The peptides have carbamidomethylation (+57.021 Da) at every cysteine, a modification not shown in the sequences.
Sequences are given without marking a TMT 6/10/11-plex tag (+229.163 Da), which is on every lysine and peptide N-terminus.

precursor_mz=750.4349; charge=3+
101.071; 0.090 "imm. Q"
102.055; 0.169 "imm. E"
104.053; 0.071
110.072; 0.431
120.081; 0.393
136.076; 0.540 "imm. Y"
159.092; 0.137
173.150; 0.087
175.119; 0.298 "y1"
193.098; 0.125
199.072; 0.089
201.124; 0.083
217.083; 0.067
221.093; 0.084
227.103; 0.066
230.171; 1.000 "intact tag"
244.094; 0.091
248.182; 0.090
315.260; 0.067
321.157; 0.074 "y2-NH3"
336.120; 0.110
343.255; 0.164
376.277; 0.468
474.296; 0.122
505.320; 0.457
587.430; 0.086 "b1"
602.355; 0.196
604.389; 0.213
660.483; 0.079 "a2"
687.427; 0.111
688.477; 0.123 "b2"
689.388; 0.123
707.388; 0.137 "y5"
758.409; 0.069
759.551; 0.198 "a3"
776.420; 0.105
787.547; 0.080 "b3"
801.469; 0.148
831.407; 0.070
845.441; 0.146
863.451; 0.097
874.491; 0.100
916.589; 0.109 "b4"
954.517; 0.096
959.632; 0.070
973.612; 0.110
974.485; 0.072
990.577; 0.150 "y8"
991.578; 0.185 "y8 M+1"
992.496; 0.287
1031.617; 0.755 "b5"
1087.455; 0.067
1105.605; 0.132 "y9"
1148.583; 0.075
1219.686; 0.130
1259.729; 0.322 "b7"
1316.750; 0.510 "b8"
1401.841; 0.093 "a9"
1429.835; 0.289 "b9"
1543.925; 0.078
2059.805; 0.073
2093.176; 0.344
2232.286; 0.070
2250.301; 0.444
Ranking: {"KTVEDLDGLIQQIYR": "99%"}
Modified residues: only the fixed ones | Precursor error: -0.2 ppm | Explained intensity: 45% | Precursor neutral mass: 2248.283 Da | Order not fixed by the main ion series: Q11-Y14

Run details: In terms of species, the sample is from Homo sapiens. Experimental condition: strain: iPSC line with NKX2-1 GFP and SFTPC tdTomato reporters; material: iPSC-derived alveolar epithelial type 2 cells; genotype: doxycycline-inducible KRAS G12D in AAVS1; extract: whole proteome; tmt mix: doxycycline vs vehicle. Enzymatic digestion was performed using trypsin. Data were collected on Q Exactive HF-X. These are deconvoluted peaks, so an ion of higher charge, the precursor included, can appear at its 1+ m/z.